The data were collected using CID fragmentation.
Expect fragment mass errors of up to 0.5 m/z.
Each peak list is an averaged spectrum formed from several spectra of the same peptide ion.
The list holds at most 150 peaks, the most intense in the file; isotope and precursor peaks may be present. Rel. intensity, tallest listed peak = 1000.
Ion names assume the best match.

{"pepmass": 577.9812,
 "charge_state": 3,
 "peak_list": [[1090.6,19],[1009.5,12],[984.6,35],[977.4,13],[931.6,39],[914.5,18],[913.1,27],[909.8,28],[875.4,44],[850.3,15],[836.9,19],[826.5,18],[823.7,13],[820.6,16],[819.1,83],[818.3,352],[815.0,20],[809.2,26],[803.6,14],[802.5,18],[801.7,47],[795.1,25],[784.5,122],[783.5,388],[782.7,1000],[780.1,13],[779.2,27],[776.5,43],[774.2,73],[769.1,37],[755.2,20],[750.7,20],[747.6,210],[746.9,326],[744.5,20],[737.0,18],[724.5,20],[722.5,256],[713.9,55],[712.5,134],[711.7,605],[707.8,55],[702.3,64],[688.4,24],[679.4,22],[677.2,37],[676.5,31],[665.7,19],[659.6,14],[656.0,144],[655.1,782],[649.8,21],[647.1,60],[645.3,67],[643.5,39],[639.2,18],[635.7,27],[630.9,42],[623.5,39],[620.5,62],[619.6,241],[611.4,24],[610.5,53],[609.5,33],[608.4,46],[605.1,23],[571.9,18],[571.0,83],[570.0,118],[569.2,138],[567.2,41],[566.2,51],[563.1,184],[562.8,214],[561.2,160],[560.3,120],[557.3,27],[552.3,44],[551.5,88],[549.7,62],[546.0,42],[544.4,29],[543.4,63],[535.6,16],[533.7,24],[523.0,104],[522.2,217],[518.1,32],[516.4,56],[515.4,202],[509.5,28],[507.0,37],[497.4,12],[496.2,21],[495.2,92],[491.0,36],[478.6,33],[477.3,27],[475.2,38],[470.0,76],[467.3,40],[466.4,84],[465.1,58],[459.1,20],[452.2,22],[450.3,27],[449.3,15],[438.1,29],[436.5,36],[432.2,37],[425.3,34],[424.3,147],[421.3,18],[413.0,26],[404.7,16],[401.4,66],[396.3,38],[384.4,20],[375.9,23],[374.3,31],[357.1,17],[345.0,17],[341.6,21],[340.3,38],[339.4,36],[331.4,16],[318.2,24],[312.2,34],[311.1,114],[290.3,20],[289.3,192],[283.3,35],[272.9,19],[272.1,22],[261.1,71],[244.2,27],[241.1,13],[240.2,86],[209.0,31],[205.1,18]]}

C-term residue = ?
That is arginine (R).

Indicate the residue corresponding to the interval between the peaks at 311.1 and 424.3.
The two peaks differ by 113.2; this matches leucine or isoleucine (L/I), residue mass 113.1.

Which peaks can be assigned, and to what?
289.3 (y2 +NR), 515.4 (y4 +PE), 643.5 (y5 +K), 562.8 (y9++), 619.6 (y10++ +I), 655.1 (y11++ +A), 711.7 (y12++ +I), 746.9 (y13++ +A), 782.7 (y14++ +A), 522.2 (y14+++), 818.3 (y15++ +A), 240.2 (b3 +PAA), 311.1 (b4 +A), 424.3 (b5 +I), 495.2 (b6 +A), 608.4 (b7 +I), 931.6 (b9 +WH), 466.4 (b9++), 722.5 (b14++), 425.3 (b5 13C), 496.2 (b6 13C), 516.4 (y4 13C)

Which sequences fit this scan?
PAAAIAIWHSAKPENR
Estimated probability: 99%